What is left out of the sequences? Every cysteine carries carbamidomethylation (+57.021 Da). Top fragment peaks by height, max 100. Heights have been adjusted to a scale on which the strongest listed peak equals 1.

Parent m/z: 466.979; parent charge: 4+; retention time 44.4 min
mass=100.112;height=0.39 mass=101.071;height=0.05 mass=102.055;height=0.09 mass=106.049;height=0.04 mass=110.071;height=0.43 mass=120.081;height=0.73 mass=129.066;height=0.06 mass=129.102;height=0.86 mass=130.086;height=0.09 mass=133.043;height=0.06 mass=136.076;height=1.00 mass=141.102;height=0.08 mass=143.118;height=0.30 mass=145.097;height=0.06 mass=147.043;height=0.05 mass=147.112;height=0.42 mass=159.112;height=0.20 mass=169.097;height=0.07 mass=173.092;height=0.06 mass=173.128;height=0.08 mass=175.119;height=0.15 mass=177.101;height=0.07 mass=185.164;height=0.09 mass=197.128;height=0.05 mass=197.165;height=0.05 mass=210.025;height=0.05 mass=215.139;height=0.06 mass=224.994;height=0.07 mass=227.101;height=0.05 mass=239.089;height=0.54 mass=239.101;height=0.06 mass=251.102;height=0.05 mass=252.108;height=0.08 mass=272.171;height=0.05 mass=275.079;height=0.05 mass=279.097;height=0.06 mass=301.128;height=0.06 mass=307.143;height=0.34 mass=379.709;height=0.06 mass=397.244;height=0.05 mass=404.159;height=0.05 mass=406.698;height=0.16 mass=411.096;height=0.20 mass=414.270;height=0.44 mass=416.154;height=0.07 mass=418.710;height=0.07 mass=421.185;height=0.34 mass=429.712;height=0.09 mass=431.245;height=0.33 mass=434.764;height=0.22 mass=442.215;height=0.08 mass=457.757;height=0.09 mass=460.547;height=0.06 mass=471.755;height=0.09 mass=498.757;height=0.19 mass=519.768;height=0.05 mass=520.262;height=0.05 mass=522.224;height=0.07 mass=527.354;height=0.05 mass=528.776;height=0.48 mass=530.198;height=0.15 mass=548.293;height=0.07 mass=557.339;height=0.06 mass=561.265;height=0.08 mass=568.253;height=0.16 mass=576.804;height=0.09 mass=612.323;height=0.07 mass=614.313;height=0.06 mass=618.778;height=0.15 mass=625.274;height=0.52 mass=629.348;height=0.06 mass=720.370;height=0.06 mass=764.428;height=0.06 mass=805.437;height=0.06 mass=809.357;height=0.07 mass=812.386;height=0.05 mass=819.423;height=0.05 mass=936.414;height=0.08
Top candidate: KLTALDYHNPSGFNCK
P(correct): 99%
Modifications: only the fixed ones
Theoretical neutral mass: 1863.8938 Da
Intensity explained: 59%
Bond coverage: 10 of 15
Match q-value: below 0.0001
Source protein: RNA transcription, translation and transport factor protein (RTRAF, Q9CQE8)
Position in protein: 5-20
Species: Mus musculus
Fragment annotation:
110.071 → imm. H
120.081 → imm. F
129.102 → y1-H2O
130.086 → y1-NH3
133.043 → imm. C(cam)
136.076 → imm. Y
145.097 → internal-TA-CO
147.112 → y1
173.092 → internal-TA
197.128 → internal-LT-H2O
215.139 → internal-LT
251.102 → internal-DY-CO
252.108 → internal-HN
275.079 → internal-NC
279.097 → internal-DY
301.128 → internal-YH
307.143 → y2
397.244 → b4-NH3
404.159 → y3-NH3
414.270 → b4
416.154 → internal-DYH
421.185 → y3
471.755 → b8++
519.768 → b9-H2O++
520.262 → b14+++
522.224 → y9-NH3++
527.354 → b5
528.776 → b9++
530.198 → internal-DYHN
568.253 → y4
625.274 → y5
805.437 → b7
809.357 → y7

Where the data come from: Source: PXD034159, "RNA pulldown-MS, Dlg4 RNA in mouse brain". This one is from Mus musculus. Cleavage enzyme: trypsin. The experiment used Q Exactive HF as its mass spectrometer.